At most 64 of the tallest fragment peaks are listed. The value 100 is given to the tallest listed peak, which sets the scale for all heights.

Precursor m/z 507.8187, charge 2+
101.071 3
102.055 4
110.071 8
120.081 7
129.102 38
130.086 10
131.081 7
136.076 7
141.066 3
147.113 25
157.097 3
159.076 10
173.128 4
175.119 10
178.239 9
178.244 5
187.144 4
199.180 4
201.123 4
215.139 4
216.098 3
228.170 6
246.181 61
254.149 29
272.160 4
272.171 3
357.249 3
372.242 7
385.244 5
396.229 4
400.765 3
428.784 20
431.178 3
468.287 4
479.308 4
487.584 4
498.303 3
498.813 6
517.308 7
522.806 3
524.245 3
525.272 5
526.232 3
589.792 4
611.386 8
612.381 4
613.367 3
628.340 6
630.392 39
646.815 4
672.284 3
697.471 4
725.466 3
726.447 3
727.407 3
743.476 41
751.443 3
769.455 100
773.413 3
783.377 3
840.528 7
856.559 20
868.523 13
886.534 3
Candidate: GTLIIRDVK
Estimated probability: 0.99
Modifications: none
Error: -0.5 ppm
Explained intensity: 77%
Cleavages seen: 7 of 8
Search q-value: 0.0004
From protein: Basement membrane-specific heparan sulfate proteoglycan core protein (HSPG2, P98160)
Protein positions: 462-470
Order not shown by the fragments: R6-D7
Ions assigned: 147.113 y1 | 246.181 y2 | 517.308 y4 | 630.392 y5 | 743.476 y6 | 372.242 y6^2 | 856.559 y7 | 428.784 y7^2 | 479.308 y8^2 | 159.076 b2 | 272.160 b3 | 385.244 b4 | 769.455 b7 | 868.523 b8 | 129.102 y1-H2O | 130.086 y1-NH3 | 228.170 y2-H2O | 612.381 y5-H2O | 613.367 y5-NH3 | 725.466 y6-H2O | 726.447 y6-NH3 | 141.066 b2-H2O | 254.149 b3-H2O | 751.443 b7-H2O | 131.081 a2 | 357.249 a4 | 840.528 a8 | 498.813 precursor-H2O^2 | 187.144 internal-TL-CO | 215.139 internal-TL | 498.303 internal-IIRD

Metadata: The sample under study is from Homo sapiens. Recorded for this sample: material: post mortem brain cortex. Proteins were cut into peptides with trypsin. Fragmentation by HCD; spectra measured on Orbitrap Fusion Lumos.